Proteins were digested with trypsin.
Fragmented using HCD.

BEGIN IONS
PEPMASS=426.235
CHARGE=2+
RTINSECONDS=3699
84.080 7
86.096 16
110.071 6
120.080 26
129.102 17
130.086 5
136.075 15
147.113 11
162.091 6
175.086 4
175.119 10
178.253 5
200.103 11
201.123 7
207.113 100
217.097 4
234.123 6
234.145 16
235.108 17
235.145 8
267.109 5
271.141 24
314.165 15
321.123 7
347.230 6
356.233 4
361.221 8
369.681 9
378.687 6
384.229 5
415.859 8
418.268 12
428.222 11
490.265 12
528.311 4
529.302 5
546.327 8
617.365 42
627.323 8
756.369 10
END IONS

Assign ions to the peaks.
y1 +K = 147.11 | y2 +S = 234.15 | y3 +I = 347.23 | y4 +A = 418.27 | y5 +Q = 546.33 | y6 +A = 617.37 | b2 +SF = 235.11 | y1-18 = 129.10 | y1-17 = 130.09 | y4-17^2 = 201.12 | y5-18 = 528.31 | y5-17 = 529.30 | b2-18 = 217.10 | a2 = 207.11 | AQ internal = 200.10 | AQA internal = 271.14 | imm K-17 = 84.08 | imm L/I = 86.10 | imm F = 120.08

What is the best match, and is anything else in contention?
1) SFAQAISK	almost certain

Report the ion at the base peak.
The peak at m/z 207.113 is assigned to a2, which represents the first 2 residues (SF), charge 1+, minus CO.

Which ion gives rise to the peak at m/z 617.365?
It is y6 at m/z 617.365: the last 6 residues (AQAISK), charge 1+.

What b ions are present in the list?
b2.